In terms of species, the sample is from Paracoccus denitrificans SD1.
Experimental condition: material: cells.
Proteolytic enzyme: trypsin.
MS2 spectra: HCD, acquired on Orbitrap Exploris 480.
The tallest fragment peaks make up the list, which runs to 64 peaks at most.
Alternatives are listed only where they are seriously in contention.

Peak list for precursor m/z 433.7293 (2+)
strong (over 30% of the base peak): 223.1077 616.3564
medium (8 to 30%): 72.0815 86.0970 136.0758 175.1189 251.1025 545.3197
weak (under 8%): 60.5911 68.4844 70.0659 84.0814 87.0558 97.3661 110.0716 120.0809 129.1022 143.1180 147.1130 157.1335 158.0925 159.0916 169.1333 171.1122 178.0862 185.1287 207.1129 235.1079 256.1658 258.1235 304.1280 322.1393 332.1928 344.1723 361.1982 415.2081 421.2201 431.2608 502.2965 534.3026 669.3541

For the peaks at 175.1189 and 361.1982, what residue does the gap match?
Gap of 186.0793 observed, consistent with residue mass 186.0793 for tryptophan (W).

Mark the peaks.
223.1077 -> a(2); 616.3564 -> y(5); 251.1025 -> b(2); 545.3197 -> y(4); 86.0970 -> Imm-L/I; 136.0758 -> Imm-Y; 175.1189 -> y(1); 322.1393 -> b(3); 344.1723 -> y(2)-NH3; 157.1335 -> internal AL-CO; 361.1982 -> y(2); 159.0916 -> Imm-W; 415.2081 -> y(3)-NH3; 235.1079 -> internal YA; 185.1287 -> internal AL; 258.1235 -> internal AW; 158.0925 -> y(1)-NH3; 207.1129 -> internal YA-CO; 304.1280 -> b(3)-H2O; 256.1658 -> internal ALA

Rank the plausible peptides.
- SYALAWR - 0.98